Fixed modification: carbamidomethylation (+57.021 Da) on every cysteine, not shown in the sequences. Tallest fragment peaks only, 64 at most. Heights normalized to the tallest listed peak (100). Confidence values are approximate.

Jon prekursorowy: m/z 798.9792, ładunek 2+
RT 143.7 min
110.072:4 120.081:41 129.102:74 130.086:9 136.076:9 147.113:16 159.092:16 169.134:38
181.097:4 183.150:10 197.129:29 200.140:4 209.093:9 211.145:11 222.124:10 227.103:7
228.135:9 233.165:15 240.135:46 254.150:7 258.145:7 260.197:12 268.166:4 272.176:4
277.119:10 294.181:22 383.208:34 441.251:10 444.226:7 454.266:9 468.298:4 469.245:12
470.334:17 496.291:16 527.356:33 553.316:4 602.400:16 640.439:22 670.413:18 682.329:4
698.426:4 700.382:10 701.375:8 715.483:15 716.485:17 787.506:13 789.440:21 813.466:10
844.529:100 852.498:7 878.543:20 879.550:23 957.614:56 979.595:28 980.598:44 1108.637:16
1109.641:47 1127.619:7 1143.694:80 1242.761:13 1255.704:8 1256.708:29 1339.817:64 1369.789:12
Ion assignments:
147.11 → y1 +K
260.20 → y2 +I
470.33 → y4 +PI
527.36 → y5 +G
640.44 → y6 +L
787.51 → y7 +F
844.53 → y8 +G
957.61 → y9 +L
1143.69 → y10 +W
1242.76 → y11 +V
1339.82 → y12 +P
670.41 → y12^2+
258.15 → b2 +EK
454.27 → b4 +PV
1127.62 → b10
129.10 → y1-H2O
130.09 → y1-NH3
240.14 → b2-H2O
169.13 → internal PV-CO
183.15 → internal PI-CO
197.13 → internal PV
211.15 → internal PI
268.17 → internal LGP
383.21 → internal PVW
496.29 → internal PVWL
553.32 → internal PVWLG
700.38 → internal PVWLGF
120.08 → imm. F
159.09 → imm. W
Possible peptides: {"EKPVWLGFLGPIIK": 0.99}
PTMs: none
Elemental formula: C80H125N17O17
Calculated monoisotopic mass: 1595.9439 Da
Bond coverage: 11 of 13
Protein match: Ceruloplasmin (CP, P00450)
Position in protein: 85-98
Taxon: Homo sapiens
Stretches of unproven order: E1-K2, P11-I12

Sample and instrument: Organism of origin: Homo sapiens. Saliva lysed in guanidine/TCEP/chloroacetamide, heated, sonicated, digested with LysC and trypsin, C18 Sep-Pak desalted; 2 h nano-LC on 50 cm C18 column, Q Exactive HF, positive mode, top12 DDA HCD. Experimental condition: material: stimulated saliva; extract: LysC and trypsin digest; method: nano-LC C18 reversed phase, Q Exactive HF, top12 DDA HCD. Fragmentation was done with HCD.